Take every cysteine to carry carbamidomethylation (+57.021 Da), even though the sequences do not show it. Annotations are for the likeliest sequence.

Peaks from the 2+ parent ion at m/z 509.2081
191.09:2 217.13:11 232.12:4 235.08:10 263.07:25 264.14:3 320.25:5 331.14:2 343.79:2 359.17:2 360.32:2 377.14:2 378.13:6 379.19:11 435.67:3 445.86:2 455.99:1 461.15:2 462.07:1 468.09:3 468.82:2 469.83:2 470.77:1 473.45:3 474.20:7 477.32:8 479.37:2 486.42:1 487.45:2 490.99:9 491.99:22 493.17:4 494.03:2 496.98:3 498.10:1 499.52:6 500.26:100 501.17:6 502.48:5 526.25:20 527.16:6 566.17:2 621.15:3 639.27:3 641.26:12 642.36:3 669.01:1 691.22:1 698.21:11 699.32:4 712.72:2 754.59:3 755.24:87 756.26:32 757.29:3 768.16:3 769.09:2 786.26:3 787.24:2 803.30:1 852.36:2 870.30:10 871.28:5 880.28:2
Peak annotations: y2 = 232.12, a2 = 235.08, b2 = 263.07, b4-H2O = 359.17, b4 = 377.14, y7 2+ = 378.13, y3 = 379.19, y8 2+ = 435.67, b5-H2O = 474.20, prec-H2O 2+ = 500.26, y4 = 526.25, y4 13C = 527.16, b6-H2O = 621.15, b6 = 639.27, y5 = 641.26, y5 13C = 642.36, y6 = 698.21, y6 13C = 699.32, y7 = 755.24, y7 13C = 756.26, b7-H2O = 768.16, b7-H2O 13C = 769.09, b7 = 786.26, y8 = 870.30, y8 13C = 871.28
Hits:
1. FDGGDFM(ox)GR | firm, 99%
Modifications: oxidation on M7
Elemental formula: C43H60N12O15S
Calculated mass: 1016.4022 Da
Share of listed intensity explained: 74%
Bonds covered: 7 of 8
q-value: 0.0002
Protein match: RRM domain-containing protein (KP509_11G096500, A0A8T2TXL3)
Order taken from the database: G8-R9

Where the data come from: organism=Ceratopteris richardii. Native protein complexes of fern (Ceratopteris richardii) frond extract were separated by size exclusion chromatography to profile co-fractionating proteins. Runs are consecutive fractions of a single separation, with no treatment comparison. The sample: run type: fraction series; material: frond extract; extract: native extract, size exclusion chromatography. The proteins underwent trypsin digestion. The instrument used was Orbitrap Fusion. Fragment tolerance: 0.5 m/z.